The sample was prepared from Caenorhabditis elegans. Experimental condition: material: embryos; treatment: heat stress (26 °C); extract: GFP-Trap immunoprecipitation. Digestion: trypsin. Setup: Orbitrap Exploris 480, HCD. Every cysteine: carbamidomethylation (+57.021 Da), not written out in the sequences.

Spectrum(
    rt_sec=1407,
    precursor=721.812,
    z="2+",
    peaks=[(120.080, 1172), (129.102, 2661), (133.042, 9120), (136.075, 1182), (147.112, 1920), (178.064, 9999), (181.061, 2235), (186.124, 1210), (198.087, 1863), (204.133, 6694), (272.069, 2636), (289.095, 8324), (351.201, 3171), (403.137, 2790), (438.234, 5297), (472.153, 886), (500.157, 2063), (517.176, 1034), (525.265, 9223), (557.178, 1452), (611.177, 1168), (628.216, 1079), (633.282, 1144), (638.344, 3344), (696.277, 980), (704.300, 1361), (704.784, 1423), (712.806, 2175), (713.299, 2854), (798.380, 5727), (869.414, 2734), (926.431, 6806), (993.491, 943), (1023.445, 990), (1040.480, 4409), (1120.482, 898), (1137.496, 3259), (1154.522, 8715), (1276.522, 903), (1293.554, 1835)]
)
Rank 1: CQNNGACISSFGK
Confidence: 99%
Also possible: nothing close
Mods: only the fixed ones
Elemental formula: C57H91N19O21S2
Monoisotopic mass: 1441.6078 Da
Share of listed intensity explained: 80%
Backbone bonds with an ion: 11 of 12
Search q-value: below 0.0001
Protein: Delta-like protein (dsl-3, Q95Y10)
Residues: 174-186
Protein's organism: Caenorhabditis elegans
Observed mass: 1441.609 Da
Residues the ladder does not order: C1-Q2
Interpreted peaks:
y1+ 147.112
y2+ 204.133
y3+ 351.201
y4+ 438.234
y5+ 525.265
y6+ 638.344
y7+ 798.380
y8+ 869.414
y9+ 926.431
y10+ 1040.480
y11+ 1154.522
b2+ 289.095
b3+ 403.137
b4+ 517.176
y1-H2O+ 129.102
y2-H2O+ 186.124
y10-NH3+ 1023.445
y11-NH3+ 1137.496
y12-NH3++ 633.282
b2-NH3+ 272.069
b4-NH3+ 500.157
b5-NH3+ 557.178
b6-NH3+ 628.216
a1+ 133.042
precursor-H2O++ 712.806
precursor-NH3++ 713.299
immonium F 120.080